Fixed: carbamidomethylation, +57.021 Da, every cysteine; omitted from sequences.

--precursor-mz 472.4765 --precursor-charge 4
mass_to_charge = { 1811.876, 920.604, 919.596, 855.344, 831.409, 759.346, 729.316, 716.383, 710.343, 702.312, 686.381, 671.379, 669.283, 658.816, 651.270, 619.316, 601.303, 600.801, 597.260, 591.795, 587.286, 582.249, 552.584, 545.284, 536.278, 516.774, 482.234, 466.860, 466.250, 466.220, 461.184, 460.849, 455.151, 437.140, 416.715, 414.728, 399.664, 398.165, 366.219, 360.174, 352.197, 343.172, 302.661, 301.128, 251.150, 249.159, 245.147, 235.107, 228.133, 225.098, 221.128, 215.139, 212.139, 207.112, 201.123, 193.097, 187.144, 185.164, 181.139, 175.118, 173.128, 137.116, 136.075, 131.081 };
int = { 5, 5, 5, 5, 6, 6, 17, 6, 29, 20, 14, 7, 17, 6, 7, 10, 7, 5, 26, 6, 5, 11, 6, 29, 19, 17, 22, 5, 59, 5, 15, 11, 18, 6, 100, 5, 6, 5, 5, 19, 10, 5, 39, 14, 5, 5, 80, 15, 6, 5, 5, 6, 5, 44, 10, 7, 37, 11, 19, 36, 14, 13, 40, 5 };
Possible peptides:
  TLHSDDEGTVLDDSRAR (confidence 99%)
Calculated monoisotopic mass: 1885.8766 Da; Intensity explained: 58%; Source protein: AH receptor-interacting protein (AIP, O00170); Residues: 40-56; Taxon: Homo sapiens; Precursor neutral mass: 1885.877 Da
Matched peaks: y7²⁺ = 416.715; y4²⁺ = 245.147; y8²⁺ = 466.250; y5²⁺ = 302.661; a2 = 187.144; y1 = 175.118; y10²⁺ = 545.284; y6-NH3 = 702.312; y10-H2O²⁺ = 536.278; y6²⁺ = 360.174; int(HSDD) = 455.151; y9²⁺ = 516.774; b6 = 669.283; int(TV-CO) = 173.128; b3 = 352.197; int(TV) = 201.123; y11-H2O²⁺ isotope = 601.303; b6-H2O = 651.270; b7²⁺ = 399.664; b2 = 215.139; y14-H2O²⁺ = 759.346; y11-H2O²⁺ = 600.801; int(HS) = 225.098; int(LH) = 251.150; b8 = 855.344; y5-NH3 = 587.286

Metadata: The sample was prepared from Homo sapiens. Sample conditions: strain: MDA-MB-231; material: conditioned medium (secretome); method: SILAC, Q Exactive. Peptides were generated by digestion with trypsin. Frag. method: HCD.